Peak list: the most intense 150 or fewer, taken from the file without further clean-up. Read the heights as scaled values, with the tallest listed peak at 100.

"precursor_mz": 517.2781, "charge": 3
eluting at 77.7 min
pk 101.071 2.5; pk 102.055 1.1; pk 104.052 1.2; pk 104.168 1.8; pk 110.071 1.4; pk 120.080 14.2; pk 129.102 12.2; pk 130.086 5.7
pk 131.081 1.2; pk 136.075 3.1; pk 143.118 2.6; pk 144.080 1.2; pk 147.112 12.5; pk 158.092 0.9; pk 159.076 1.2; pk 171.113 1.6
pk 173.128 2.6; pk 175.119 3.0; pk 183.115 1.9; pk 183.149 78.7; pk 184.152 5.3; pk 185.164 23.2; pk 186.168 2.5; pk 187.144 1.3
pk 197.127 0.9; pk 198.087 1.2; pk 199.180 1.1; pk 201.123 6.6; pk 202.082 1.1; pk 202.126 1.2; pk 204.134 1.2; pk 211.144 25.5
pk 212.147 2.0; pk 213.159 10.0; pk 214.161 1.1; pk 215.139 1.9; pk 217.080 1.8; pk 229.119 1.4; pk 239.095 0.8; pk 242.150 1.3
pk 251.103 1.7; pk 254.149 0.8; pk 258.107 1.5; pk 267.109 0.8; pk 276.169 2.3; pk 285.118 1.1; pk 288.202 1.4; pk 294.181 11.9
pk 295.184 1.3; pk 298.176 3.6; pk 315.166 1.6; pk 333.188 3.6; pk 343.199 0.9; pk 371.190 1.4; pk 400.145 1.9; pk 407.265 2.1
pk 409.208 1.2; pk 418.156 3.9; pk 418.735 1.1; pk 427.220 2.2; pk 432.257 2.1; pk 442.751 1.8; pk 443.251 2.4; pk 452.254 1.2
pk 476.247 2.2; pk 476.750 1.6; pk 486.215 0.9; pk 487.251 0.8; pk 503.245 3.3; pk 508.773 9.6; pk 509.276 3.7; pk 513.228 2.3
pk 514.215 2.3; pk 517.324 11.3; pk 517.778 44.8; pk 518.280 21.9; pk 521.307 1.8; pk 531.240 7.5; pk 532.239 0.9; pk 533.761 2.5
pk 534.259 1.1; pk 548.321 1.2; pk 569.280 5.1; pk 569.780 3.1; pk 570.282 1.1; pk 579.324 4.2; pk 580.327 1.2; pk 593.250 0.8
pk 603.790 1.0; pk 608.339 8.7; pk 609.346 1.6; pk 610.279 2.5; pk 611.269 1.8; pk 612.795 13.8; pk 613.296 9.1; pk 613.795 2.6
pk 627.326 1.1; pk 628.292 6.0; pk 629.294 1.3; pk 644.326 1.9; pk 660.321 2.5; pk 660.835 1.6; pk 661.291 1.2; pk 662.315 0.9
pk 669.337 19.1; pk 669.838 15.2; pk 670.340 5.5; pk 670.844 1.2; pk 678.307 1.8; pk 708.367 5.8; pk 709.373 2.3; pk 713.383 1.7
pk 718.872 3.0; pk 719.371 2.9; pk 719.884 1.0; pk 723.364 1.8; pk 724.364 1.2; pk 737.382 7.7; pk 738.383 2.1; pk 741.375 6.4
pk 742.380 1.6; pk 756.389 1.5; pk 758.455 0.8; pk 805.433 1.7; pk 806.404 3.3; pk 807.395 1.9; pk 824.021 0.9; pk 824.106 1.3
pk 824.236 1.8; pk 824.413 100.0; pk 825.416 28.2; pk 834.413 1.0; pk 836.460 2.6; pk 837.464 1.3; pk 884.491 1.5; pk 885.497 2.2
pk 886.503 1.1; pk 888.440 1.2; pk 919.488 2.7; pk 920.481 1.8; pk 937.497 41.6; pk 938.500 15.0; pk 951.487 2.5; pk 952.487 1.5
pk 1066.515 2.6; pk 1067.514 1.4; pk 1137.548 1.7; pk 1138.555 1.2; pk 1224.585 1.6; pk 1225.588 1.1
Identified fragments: 175.119 = y_1 +R; 276.169 = y_2 +T; 333.188 = y_3 +G; 432.257 = y_4 +V; 579.324 = y_5 +F; 708.367 = y_6 +E; 836.460 = y_7 +K; 418.735 = y_7²⁺; 951.487 = y_8 +D; 476.247 = y_8²⁺; 1066.515 = y_9 +D; 533.761 = y_9²⁺; 1137.548 = y_10 +A; 569.280 = y_10²⁺; 1224.585 = y_11 +S; 612.795 = y_11²⁺; 669.337 = y_12²⁺ +L; 718.872 = y_13²⁺ +V; 213.159 = b_2 +LV; 158.092 = y_1-NH3; 603.790 = y_11-H2O²⁺; 185.164 = a_2; 102.055 = Imm-E; 120.080 = Imm-F; 186.168 = a_2 isotope; 214.161 = b_2 isotope; 476.750 = y_8²⁺ isotope; 534.259 = y_9²⁺ isotope; 569.780 = y_10²⁺ isotope; 570.282 = y_10²⁺ 2nd isotope; 580.327 = y_5 isotope; 613.296 = y_11²⁺ isotope; 613.795 = y_11²⁺ 2nd isotope; 669.838 = y_12²⁺ isotope; 670.340 = y_12²⁺ 2nd isotope; 670.844 = y_12²⁺ 3rd isotope; 709.373 = y_6 isotope; 719.371 = y_13²⁺ isotope; 837.464 = y_7 isotope; 952.487 = y_8 isotope; 1067.514 = y_9 isotope; 1138.555 = y_10 isotope; 1225.588 = y_11 isotope
Rank 1: LVLSADDKEFVGTR
Confidence in the match: almost certain, 99%
Elemental formula: C68H112N18O23; Calculated mass: 1548.8148 Da; Mass error: -1.5 ppm; Bonds covered: 13 of 13; Stretches of unproven order: none
Looks chimeric with: SLENSPLFK/2 at m/z 517.78, with 147.112 = y_1; 201.123 = b_2; 294.181 = y_2; 407.265 = y_3; 531.240 = b_5; 628.292 = b_6; 741.375 = b_7; 888.440 = b_8

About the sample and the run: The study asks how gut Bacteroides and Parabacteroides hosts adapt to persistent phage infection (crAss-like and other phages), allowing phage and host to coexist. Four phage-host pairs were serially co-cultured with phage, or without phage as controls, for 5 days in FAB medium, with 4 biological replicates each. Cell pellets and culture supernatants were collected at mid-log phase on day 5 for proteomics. The digest was prepared with trypsin. Note that the data were acquired on Orbitrap Exploris 480 with HCD fragmentation.